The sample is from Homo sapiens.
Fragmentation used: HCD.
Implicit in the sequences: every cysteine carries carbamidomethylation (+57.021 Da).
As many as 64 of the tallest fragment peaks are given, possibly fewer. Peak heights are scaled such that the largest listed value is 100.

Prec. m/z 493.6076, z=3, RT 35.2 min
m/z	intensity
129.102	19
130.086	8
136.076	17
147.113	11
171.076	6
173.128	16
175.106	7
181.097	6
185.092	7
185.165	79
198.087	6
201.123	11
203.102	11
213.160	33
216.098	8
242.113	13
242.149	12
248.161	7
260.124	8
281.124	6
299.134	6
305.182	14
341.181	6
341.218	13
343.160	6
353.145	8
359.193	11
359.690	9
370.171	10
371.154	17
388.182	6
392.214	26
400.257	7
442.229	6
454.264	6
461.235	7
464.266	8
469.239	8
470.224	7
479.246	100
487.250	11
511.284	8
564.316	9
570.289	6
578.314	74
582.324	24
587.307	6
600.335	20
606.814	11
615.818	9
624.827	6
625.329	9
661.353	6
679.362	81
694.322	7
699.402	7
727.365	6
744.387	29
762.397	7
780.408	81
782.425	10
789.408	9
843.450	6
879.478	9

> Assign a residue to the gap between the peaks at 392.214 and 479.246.
gap=87.032; residue=serine (S); residue mass=87.032

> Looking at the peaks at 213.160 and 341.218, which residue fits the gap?
Gap of 128.058 observed, consistent with residue mass 128.059 for glutamine (Q).

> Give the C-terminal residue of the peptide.
Lysine (K)

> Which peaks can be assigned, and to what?
129.102 -> y1-H2O, 130.086 -> y1-NH3, 147.113 -> y1, 173.128 -> internal VT-CO, 175.106 -> internal TT-CO, 185.092 -> internal TT-H2O, 185.165 -> a2, 198.087 -> internal QS-H2O, 201.123 -> internal VT, 203.102 -> internal TT, 213.160 -> b2, 216.098 -> internal QS, 242.113 -> internal STA-H2O, 242.149 -> internal IQ, 248.161 -> y2, 260.124 -> internal STA, 305.182 -> y3, 341.218 -> b3, 359.193 -> internal STAV, 388.182 -> internal QSTA, 392.214 -> y4, 461.235 -> y5-H2O, 479.246 -> y5, 511.284 -> b5-H2O, 578.314 -> y6, 582.324 -> b6-H2O, 600.335 -> b6, 624.827 -> y13-H2O++, 625.329 -> y13-H2O++ 13C, 661.353 -> y7-H2O, 679.362 -> y7, 699.402 -> b7, 762.397 -> y8-H2O, 780.408 -> y8, 879.478 -> y9

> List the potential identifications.
VIQSTAVTTVSSGTK
Conf.: 0.99

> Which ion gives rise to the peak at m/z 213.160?
The peak at m/z 213.160 is b2: the first 2 residues (VI), charge 1+.

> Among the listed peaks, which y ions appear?
y1, y2, y3, y4, y5, y6, y7, y8 and y9.

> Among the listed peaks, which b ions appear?
b2, b3, b6 and b7.

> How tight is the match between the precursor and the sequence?
The error is +1.5 ppm, given a calculated m/z of 493.6069.